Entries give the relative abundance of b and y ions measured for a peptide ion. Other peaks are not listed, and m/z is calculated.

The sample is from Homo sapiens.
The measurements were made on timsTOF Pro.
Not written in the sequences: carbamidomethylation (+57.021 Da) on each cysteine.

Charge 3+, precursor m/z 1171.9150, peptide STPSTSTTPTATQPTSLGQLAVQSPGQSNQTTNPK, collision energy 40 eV
244.166/0.691 [y2+]
358.208/0.738 [y3+]
373.172/0.067 [b4+]
459.256/0.416 [y4+]
474.219/0.403 [b5+]
561.251/0.248 [b6+]
586.289/0.651 [y11++]
629.805/0.530 [y12++]
662.299/0.269 [b7+]
693.834/0.483 [y13++]
743.368/0.557 [y14++]
763.347/0.611 [b8+]
778.887/1.000 [y15++]
802.405/0.645 [y7+]
835.429/0.497 [y16++]
889.437/0.289 [y8+]
927.969/0.409 [y18++]
1127.077/0.960 [y22++]
1133.532/0.342 [b12+]
1171.570/0.436 [y11+]
1258.602/0.208 [y12+]
1261.591/0.383 [b13+]
1376.199/0.389 [y27++]
1386.661/0.228 [y13+]
1485.729/0.215 [y14+]
1556.766/0.282 [y15+]
1659.807/0.262 [b17+]

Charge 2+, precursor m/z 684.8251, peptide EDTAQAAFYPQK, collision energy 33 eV
245.077/0.446 [b2+]
275.171/0.294 [y2+]
346.124/0.346 [b3+]
372.224/1.000 [y3+]
417.162/0.332 [b4+]
535.287/0.318 [y4+]
545.220/0.251 [b5+]
616.257/0.403 [b6+]
682.356/0.043 [y5+]
687.294/0.223 [b7+]
753.393/0.541 [y6+]
824.430/0.365 [y7+]
834.363/0.213 [b8+]
952.489/0.427 [y8+]
997.426/0.327 [b9+]
1023.526/0.190 [y9+]

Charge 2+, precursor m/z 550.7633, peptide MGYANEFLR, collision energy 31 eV
352.133/0.315 [b3+]
423.170/0.193 [b4+]
435.271/0.376 [y3+]
564.314/0.508 [y4+]
678.357/1.000 [y5+]
749.394/0.873 [y6+]
912.457/0.254 [y7+]
969.479/0.365 [y8+]

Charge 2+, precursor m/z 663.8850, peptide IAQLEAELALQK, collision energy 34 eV
313.187/0.732 [b3+]
388.255/0.463 [y3+]
459.293/0.915 [y4+]
572.377/1.000 [y5+]
772.456/0.110 [y7+]
901.499/0.122 [y8+]
1014.583/0.512 [y9+]

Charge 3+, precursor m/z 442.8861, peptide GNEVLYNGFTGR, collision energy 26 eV
232.140/0.445 [y2+]
240.632/0.326 [y4++]
301.114/0.697 [b3+]
333.188/0.638 [y3+]
400.183/0.335 [b4+]
464.238/0.330 [y8++]
480.257/1.000 [y4+]
513.267/0.500 [b5+]
537.278/0.523 [y5+]
651.321/0.183 [y6+]
814.384/0.197 [y7+]
927.468/0.197 [y8+]

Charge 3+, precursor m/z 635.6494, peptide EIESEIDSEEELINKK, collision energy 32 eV
243.134/0.443 [b2+]
275.208/0.508 [y2+]
389.251/0.713 [y3+]
459.209/0.795 [b4+]
502.335/0.582 [y4+]
545.293/0.631 [y9++]
588.251/0.336 [b5+]
602.806/0.885 [y10++]
615.419/0.746 [y5+]
659.348/0.803 [y11++]
723.870/0.877 [y12++]
744.461/0.353 [y6+]
767.386/1.000 [y13++]
816.362/0.812 [b7+]
831.907/0.524 [y14++]
873.504/0.451 [y7+]
1002.547/0.394 [y8+]
1089.579/0.164 [y9+]
1204.606/0.517 [y10+]
1317.690/0.336 [y11+]

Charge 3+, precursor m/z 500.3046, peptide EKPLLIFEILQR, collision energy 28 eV
258.145/0.896 [b2+]
303.178/0.770 [y2+]
416.262/0.471 [y3+]
468.282/0.724 [b4+]
529.346/0.977 [y4+]
581.366/0.712 [b5+]
658.388/0.828 [y5+]
694.450/0.609 [b6+]
805.457/0.517 [y6+]
918.541/1.000 [y7+]
970.561/0.540 [b8+]
1031.625/0.310 [y8+]

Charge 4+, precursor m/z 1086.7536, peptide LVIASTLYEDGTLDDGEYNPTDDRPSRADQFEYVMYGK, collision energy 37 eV
213.160/0.715 [b2+]
326.244/1.000 [b3+]
367.198/0.500 [y3+]
397.281/0.692 [b4+]
484.313/0.518 [b5+]
498.238/0.291 [y4+]
585.361/0.256 [b6+]
698.445/0.267 [b7+]
861.508/0.448 [b8+]
889.412/0.297 [y7+]
923.949/0.738 [y15++]
981.462/0.552 [y16++]
990.551/0.285 [b9+]
1036.481/0.128 [y8+]
1038.976/0.349 [y17++]
1105.578/0.262 [b10+]
1162.599/0.209 [b11+]
1164.539/0.209 [y9+]

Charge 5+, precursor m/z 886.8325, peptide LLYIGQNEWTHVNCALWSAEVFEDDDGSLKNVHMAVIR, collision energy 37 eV
227.175/0.386 [b2+]
387.271/0.572 [y3+]
390.239/0.896 [b3+]
458.309/0.731 [y4+]
503.323/0.524 [b4+]
534.311/0.552 [y9++]
560.344/0.455 [b5+]
589.349/0.324 [y5+]
590.853/0.710 [y10++]
634.369/0.469 [y11++]
662.880/0.807 [y12++]
688.403/0.269 [b6+]
720.393/0.497 [y13++]
726.408/0.448 [y6+]
777.906/0.559 [y14++]
802.446/0.303 [b7+]
825.476/0.427 [y7+]
835.420/0.393 [y15++]
864.912/0.607 [b14++]
899.941/0.379 [y16++]
900.430/0.510 [b15++]
939.519/0.303 [y8+]
956.972/0.414 [b16++]
973.475/0.952 [y17++]
1023.010/1.000 [y18++]
1067.614/0.241 [y9+]
1087.531/0.669 [y19++]
1093.528/0.676 [b18++]
1123.050/0.359 [y20++]
1129.047/0.476 [b19++]
1166.566/0.676 [y21++]
1180.698/0.186 [y10+]
1193.568/0.372 [b20++]
1218.615/0.131 [b10+]
1259.605/0.455 [y22++]
1316.147/0.462 [y23++]
1316.636/0.166 [b22++]
1351.666/0.159 [y24++]

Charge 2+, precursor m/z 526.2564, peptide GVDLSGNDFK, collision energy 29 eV
272.124/0.839 [b3+]
294.181/0.552 [y2+]
385.208/0.322 [b4+]
409.208/1.000 [y3+]
523.251/0.385 [y4+]
580.273/0.734 [y5+]
667.305/0.686 [y6+]
780.389/0.524 [y7+]
895.416/0.671 [y8+]

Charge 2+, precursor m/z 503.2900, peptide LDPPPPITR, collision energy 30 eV
276.167/0.098 [y2+]
326.171/1.000 [b3+]
486.303/0.912 [y4+]
583.356/0.941 [y5+]
680.409/0.637 [y6+]
777.462/0.912 [y7+]
831.461/0.333 [b8+]

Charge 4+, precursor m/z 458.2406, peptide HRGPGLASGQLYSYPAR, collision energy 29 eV
246.156/0.199 [y2+]
253.135/0.426 [b5++]
343.209/1.000 [y3+]
345.196/0.500 [b7++]
351.189/0.454 [b3+]
388.712/0.435 [b8++]
417.222/0.407 [b9++]
481.252/0.343 [b10++]
505.263/0.222 [b5+]
506.272/0.514 [y4+]
593.304/0.500 [y5+]
618.347/0.343 [b6+]
689.384/0.667 [b7+]
744.373/0.407 [b14++]
756.367/0.394 [y6+]
776.416/0.157 [b8+]
833.438/0.282 [b9+]
961.496/0.273 [b10+]

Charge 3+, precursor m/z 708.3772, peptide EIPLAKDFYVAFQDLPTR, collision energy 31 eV
486.303/0.527 [y4+]
601.330/0.725 [y5+]
729.389/1.000 [y6+]
876.457/0.382 [y7+]
940.999/0.565 [y16++]
947.495/0.267 [y8+]

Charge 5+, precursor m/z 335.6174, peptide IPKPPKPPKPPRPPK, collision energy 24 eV
297.690/0.833 [y5++]
341.218/1.000 [y3+]
428.276/0.688 [b8++]
458.790/0.208 [y8++]
594.372/0.781 [y5+]
691.425/0.885 [y6+]
916.573/0.875 [y8+]